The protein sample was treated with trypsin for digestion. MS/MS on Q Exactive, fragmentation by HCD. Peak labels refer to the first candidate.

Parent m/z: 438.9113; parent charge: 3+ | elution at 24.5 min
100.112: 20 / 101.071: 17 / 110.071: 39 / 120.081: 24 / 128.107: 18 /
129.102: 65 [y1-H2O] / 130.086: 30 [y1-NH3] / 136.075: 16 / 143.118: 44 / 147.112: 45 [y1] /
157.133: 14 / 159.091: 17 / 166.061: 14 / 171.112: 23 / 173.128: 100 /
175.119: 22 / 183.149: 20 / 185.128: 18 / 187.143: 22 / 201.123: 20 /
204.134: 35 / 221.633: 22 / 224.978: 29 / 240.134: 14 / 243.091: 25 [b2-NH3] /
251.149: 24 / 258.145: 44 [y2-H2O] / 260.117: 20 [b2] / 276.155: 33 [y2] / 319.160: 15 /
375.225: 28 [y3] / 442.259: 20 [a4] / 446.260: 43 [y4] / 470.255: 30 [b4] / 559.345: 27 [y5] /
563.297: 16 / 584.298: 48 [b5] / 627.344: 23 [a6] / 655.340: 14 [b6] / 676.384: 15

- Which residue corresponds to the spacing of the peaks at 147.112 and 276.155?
  A residue mass of 129.043, that of glutamate (E), matches the observed gap of 129.043.

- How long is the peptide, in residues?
  12 amino acid residues.

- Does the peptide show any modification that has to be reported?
  No, there is none to report.

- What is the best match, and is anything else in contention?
  CRPINATLAVEK
Confidence in the match: 99%
Close rivals: -